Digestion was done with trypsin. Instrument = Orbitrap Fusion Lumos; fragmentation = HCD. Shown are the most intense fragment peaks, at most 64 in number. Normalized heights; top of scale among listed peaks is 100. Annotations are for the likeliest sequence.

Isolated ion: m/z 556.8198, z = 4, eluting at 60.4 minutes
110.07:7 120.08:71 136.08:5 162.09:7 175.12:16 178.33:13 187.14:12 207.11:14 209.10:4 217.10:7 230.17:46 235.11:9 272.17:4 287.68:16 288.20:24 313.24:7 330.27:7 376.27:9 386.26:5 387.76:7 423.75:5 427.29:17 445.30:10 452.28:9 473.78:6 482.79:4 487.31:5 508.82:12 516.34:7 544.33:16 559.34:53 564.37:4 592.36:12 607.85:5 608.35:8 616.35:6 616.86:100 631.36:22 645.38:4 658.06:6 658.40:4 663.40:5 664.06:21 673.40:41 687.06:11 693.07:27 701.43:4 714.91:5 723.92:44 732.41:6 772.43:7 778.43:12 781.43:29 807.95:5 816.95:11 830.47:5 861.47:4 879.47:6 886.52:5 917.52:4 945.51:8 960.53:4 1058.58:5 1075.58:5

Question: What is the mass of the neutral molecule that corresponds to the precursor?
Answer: 2223.250 Da, which is the difference m/z − 1.00728 multiplied by 4.

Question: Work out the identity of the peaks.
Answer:
175.12 y1
288.20 y2
387.76 y4^2
452.28 y5^2
508.82 y6^2
559.34 y7^2
616.86 y8^2
673.40 y9^2
723.92 y10^2
781.43 y11^2
816.95 y12^2
664.06 y13^3
693.07 y14^3
235.11 b2
592.36 b3
663.40 b4
778.43 b5
879.47 b6
886.52 y5-NH3
607.85 y8-H2O^2
608.35 y8-NH3^2
714.91 y10-H2O^2
772.43 y11-H2O^2
807.95 y12-H2O^2
217.10 b2-H2O
287.68 b3-H2O^2
861.47 b6-H2O
207.11 a2
564.37 a3
427.29 internal-SK(tmt)-H2O
445.30 internal-SK(tmt)
487.31 internal-EK(tmt)
516.34 internal-SK(tmt)A
544.33 internal-K(tmt)AD
616.35 internal-EK(tmt)E
631.36 internal-SK(tmt)AD
701.43 internal-TIEK(tmt)
120.08 Imm-F
230.17 cleaved tag

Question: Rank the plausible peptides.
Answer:
  FSK(tmt)ADTIDTIEK(tmt)EIR (high, 99%)

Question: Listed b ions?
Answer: b2, b3, b4, b5 and b6.

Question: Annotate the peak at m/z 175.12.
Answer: The identity of the m/z 175.12 peak is y1: the last residue (R), charge 1+.